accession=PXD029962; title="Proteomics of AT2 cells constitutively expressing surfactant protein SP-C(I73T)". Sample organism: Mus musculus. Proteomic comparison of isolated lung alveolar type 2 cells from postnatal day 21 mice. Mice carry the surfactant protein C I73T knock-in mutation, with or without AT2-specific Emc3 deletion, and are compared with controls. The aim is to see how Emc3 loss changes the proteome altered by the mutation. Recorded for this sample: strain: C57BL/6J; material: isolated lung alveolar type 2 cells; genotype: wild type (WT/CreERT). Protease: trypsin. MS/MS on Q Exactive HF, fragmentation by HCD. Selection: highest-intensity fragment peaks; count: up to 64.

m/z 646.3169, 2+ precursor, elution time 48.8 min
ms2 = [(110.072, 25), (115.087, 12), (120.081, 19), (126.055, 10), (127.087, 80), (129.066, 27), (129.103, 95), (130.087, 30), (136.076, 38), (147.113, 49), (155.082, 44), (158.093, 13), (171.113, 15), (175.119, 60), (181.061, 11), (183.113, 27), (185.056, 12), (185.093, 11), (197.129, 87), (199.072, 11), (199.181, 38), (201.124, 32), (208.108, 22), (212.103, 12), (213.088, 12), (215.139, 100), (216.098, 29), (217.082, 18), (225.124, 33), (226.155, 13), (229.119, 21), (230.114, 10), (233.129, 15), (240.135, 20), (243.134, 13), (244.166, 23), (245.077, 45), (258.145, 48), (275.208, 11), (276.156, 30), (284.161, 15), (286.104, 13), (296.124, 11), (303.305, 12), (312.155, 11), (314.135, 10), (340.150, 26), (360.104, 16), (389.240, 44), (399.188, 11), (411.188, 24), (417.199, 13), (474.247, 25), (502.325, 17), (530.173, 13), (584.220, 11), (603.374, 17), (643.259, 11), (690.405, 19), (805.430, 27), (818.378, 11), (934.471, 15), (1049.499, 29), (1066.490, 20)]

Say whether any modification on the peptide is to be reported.
No modifications to list.

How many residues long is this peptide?
A total of 11 residues.

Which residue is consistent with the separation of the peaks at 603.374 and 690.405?
The spacing of 87.031 matches serine (S), whose residue mass is 87.032.

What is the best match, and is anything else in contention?
1. ELDEDSTLIEK 99%

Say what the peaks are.
129.103	y1-H2O
130.087	y1-NH3
147.113	y1
215.139	a2
225.124	b2-H2O
243.134	b2
258.145	y2-H2O
276.156	y2
340.150	b3-H2O
360.104	internal DED
389.240	y3
417.199	internal DSTL
502.325	y4
584.220	b5-H2O
603.374	y5
690.405	y6
805.430	y7
934.471	y8
1049.499	y9

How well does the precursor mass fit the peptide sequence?
Since the calculated m/z is 646.3168, the error works out to +0.1 ppm.

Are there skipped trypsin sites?
No site was missed.

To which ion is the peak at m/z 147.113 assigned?
m/z: 147.113 | Ion: y1 | Description: the last residue (K), charge 1+